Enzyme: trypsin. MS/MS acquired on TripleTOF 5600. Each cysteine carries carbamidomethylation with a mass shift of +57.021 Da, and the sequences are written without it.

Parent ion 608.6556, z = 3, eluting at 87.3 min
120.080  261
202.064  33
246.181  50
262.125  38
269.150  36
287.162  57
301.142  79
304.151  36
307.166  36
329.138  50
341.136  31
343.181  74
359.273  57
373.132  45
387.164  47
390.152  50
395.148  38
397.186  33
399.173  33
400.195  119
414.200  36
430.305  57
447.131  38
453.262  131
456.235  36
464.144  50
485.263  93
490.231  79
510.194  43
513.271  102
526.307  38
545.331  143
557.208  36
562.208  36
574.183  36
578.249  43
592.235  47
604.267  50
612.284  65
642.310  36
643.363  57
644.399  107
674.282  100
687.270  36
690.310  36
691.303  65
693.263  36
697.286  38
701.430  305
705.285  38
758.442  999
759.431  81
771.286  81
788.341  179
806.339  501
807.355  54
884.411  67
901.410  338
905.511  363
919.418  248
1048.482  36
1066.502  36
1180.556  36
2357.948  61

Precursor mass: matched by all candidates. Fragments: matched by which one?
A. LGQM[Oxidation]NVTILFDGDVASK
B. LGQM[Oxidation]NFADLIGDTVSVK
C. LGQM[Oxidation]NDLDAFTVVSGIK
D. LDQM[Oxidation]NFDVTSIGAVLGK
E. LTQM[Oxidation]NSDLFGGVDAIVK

LTQM[Oxidation]NSDLFGGVDAIVK, option E. Matched b and y ions stand at 0 for A, 1 for B, 0 for C, 0 for D and 14 for E.

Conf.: secure
Interpreted peaks: 246.181 is y2 | 430.305 is y4 | 545.331 is y5 | 644.399 is y6 | 701.430 is y7 | 758.442 is y8 | 905.511 is y9 | 453.262 is y9^2 | 490.231 is b4 | 604.267 is b5 | 691.303 is b6 | 806.339 is b7 | 919.418 is b8 | 1066.502 is b9 | 674.282 is b6-NH3 | 901.410 is b8-H2O | 1048.482 is b9-H2O | 464.144 is int(M[Oxidation]NSD) | 120.080 is imm(F)